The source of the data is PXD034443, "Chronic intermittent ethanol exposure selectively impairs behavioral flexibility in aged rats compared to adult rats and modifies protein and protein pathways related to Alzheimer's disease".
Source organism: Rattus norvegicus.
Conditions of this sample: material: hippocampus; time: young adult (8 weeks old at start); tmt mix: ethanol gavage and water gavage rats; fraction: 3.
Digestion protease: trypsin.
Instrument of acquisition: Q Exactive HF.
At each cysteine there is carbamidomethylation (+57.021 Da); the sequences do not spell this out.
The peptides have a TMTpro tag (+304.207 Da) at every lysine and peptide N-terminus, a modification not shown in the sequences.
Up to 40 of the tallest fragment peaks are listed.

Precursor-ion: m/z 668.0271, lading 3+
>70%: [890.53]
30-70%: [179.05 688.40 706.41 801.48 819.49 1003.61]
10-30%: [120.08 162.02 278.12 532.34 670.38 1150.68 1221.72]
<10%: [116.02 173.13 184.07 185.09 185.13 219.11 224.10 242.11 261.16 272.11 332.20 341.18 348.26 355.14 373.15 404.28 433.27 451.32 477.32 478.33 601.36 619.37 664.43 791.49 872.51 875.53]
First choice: GAVSSLALFALMGTTVC (confidence 99%)
PTMs: only the fixed ones; Formula: C82[13C]7H149N19[15N]2O26S2; Precursor error: -0.2 ppm; Matched intensity: 85%; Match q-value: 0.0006; Peptide ends: one end was not made by the enzyme; Order not fixed by the main ion series: G1-A2, L11-T15
Peak identities:
890.53  b7+
179.05  y1+
1003.61  b8+
688.40  b5-H2O+
706.41  b5+
819.49  b6+
801.48  b6-H2O+
1150.68  b9+
120.08  imm. F
532.34  b3+
1221.72  b10+
278.12  y2+
433.27  b2+
332.20  int ALF
619.37  b4+
601.36  b4-H2O+
261.16  int LF
185.13  int LA
872.51  b7-H2O+
219.11  int FA
791.49  a6+